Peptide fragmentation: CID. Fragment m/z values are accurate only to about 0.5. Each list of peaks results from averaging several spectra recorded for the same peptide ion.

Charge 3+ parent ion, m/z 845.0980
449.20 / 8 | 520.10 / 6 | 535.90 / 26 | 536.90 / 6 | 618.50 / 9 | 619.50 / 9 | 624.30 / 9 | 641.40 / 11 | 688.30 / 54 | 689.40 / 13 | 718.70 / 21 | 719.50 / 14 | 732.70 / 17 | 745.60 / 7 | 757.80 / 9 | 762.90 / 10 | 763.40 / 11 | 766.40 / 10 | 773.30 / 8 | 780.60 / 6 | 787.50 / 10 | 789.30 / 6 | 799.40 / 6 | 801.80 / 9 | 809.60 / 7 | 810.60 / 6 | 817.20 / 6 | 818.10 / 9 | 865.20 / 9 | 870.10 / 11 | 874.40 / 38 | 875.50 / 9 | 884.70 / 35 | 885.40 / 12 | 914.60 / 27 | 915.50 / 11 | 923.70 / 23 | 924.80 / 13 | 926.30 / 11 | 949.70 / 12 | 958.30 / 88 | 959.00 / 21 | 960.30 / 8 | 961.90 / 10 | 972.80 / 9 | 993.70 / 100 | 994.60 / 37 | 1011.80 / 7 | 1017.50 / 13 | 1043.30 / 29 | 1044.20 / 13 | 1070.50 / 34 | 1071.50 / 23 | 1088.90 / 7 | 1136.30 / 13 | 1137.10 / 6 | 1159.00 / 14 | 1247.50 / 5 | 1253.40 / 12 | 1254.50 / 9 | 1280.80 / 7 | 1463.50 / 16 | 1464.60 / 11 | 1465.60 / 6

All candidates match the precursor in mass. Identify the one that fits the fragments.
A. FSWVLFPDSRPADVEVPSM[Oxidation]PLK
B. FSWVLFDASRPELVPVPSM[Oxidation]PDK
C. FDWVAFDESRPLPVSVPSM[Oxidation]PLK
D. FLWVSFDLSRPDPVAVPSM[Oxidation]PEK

It is C, FDWVAFDESRPLPVSVPSM[Oxidation]PLK. Matched b and y ion counts: 10 for A, 5 for B, 23 for C and 14 for D.

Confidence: 99%
Assigned peaks: 449.20 b3, 520.10 a4, 535.90 y10++, 688.30 y6, 689.40 y6 isotope, 718.70 y13++, 732.70 b12++, 757.80 y20+++, 762.90 y14++, 766.40 b6, 787.50 y7, 874.40 y8, 875.50 y8 isotope, 884.70 y16++, 914.60 b16-H2O++, 923.70 b16++, 958.30 y17++, 993.70 y18++, 1043.30 y19++, 1070.50 y10, 1071.50 y10 isotope, 1088.90 b19++, 1136.30 y20++, 1253.40 b10, 1254.50 b10 isotope, 1280.80 y12, 1463.50 b12, 1464.60 b12 isotope